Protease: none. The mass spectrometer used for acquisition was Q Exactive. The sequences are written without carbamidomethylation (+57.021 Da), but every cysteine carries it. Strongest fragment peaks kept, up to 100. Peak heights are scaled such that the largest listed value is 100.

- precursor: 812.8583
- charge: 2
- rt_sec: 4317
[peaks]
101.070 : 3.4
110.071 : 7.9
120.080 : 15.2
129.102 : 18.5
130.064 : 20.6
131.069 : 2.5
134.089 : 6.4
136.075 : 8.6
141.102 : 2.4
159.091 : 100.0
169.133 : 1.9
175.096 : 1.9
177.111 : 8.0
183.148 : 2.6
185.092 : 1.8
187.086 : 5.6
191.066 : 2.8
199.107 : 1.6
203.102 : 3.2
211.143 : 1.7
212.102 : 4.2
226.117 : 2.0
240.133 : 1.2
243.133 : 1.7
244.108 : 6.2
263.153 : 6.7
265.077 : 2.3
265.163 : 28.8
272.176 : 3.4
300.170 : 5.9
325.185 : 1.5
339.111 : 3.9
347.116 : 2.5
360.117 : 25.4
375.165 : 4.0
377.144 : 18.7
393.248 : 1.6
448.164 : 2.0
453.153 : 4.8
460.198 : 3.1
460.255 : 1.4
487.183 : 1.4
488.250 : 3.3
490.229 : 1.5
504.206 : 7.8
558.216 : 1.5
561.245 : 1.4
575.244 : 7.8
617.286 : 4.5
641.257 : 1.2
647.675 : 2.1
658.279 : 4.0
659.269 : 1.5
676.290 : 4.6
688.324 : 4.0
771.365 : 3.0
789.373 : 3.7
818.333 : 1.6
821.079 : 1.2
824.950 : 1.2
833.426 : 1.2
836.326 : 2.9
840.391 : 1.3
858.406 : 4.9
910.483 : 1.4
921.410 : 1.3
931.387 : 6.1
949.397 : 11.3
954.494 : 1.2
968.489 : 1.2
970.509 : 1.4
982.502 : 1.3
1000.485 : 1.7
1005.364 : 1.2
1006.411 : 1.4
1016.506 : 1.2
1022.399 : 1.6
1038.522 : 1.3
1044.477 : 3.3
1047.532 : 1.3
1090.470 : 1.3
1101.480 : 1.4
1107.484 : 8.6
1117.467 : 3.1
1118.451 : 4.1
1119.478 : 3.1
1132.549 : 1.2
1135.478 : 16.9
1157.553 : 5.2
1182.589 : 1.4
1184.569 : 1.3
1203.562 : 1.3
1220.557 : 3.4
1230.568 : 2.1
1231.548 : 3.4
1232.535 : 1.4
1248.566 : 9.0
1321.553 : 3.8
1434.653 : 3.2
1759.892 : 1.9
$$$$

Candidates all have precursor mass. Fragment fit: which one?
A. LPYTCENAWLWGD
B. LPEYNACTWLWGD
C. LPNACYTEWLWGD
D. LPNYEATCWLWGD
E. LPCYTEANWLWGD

D; LPNYEATCWLWGD.

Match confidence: 0.99
Matched peaks:
y2	191.066
y3	377.144
y4	490.229
y6	836.326
b2	211.143
b3	325.185
b4	488.250
b5	617.286
b6	688.324
b7	789.373
b8	949.397
b9	1135.478
b10	1248.566
b11	1434.653
y6-H2O	818.333
b7-H2O	771.365
b8-H2O	931.387
b9-H2O	1117.467
b9-NH3	1118.451
b10-H2O	1230.568
b10-NH3	1231.548
a2	183.148
a4	460.255
a8	921.410
a9	1107.484
int. PN	212.102
int. WG	244.108
int. WL-CO	272.176
int. WL	300.170
int. CW	347.116
int. PNY	375.165
int. TCW	448.164
int. CWL	460.198
int. PNYE	504.206
int. TCWL	561.245
int. PNYEA	575.244
int. PNYEAT	676.290
Y immonium	136.075
W immonium	159.091